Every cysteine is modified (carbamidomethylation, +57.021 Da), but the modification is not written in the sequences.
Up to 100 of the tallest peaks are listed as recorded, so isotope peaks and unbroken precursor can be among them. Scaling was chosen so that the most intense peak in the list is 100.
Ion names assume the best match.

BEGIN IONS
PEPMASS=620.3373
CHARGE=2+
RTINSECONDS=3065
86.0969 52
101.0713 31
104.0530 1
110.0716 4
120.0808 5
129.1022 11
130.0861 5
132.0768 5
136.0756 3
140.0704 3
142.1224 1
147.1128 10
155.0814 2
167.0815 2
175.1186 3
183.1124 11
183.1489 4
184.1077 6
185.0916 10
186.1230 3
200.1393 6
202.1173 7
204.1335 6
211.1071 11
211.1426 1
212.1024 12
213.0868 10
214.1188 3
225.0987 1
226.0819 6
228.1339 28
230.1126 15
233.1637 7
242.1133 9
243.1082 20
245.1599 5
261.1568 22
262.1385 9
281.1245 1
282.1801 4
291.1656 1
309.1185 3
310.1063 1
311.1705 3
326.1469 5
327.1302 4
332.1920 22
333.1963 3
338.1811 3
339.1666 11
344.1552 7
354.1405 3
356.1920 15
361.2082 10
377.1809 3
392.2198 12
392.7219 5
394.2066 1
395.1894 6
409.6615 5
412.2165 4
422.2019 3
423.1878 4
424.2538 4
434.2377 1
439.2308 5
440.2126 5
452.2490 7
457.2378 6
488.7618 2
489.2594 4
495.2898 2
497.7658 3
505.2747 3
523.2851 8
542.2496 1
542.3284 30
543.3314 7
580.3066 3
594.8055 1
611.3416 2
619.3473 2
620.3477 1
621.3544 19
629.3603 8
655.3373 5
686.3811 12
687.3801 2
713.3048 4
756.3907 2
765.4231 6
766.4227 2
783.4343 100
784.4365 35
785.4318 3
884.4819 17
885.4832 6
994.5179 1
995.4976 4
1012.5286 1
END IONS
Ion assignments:
| m/z | ion |
|---|---|
| 147.1128 | y1 +K |
| 204.1335 | y2 +G |
| 261.1568 | y3 +G |
| 332.1920 | y4 +A |
| 542.3284 | y6 +PI |
| 629.3603 | y7 +S |
| 686.3811 | y8 +G |
| 783.4343 | y9 +P |
| 392.2198 | y9^2+ |
| 884.4819 | y10 +T |
| 228.1339 | b2 +LN |
| 356.1920 | b3 +Q |
| 457.2378 | b4 +T |
| 129.1022 | y1-H2O |
| 130.0861 | y1-NH3 |
| 186.1230 | y2-H2O |
| 765.4231 | y9-H2O |
| 497.7658 | y11-H2O^2+ |
| 211.1071 | b2-NH3 |
| 338.1811 | b3-H2O |
| 339.1666 | b3-NH3 |
| 439.2308 | b4-H2O |
| 440.2126 | b4-NH3 |
| 200.1393 | a2 |
| 155.0814 | int(PG) |
| 167.0815 | int(SP-H2O) |
| 183.1489 | int(PI-CO) |
| 185.0916 | int(SP) |
| 202.1173 | int(QT-CO) |
| 211.1426 | int(PI) |
| 212.1024 | int(QT-H2O) |
| 230.1126 | int(QT) |
| 242.1133 | int(PGS) |
| 243.1082 | int(NQ) |
| 282.1801 | int(PIA) |
| 326.1469 | int(NQT-H2O) |
| 344.1552 | int(NQT) |
| 452.2490 | int(PGSPI) |
| 523.2851 | int(PGSPIA) |
| 86.0969 | Imm-L/I |
| 101.0713 | Imm-Q |
| 333.1963 | y4 isotope |
| 392.7219 | y9^2+ isotope |
| 543.3314 | y6 isotope |
| 687.3801 | y8 isotope |
| 766.4227 | y9-H2O isotope |
| 784.4365 | y9 isotope |
| 885.4832 | y10 isotope |
Leading candidate: LNQTPGSPIAGGK (99%)
Modifications: none
Molecular formula: C53H90N16O18
Calculated mass: 1238.6619 Da
Mass error: -1.5 ppm

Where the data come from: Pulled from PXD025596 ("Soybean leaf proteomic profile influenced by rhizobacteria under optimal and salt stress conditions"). Sample from Glycine max. Sample conditions: material: leaf; setting: growth chamber, vermiculite; time: 28 days after planting. Digestion enzyme: trypsin. Acquisition was done on Q Exactive HF.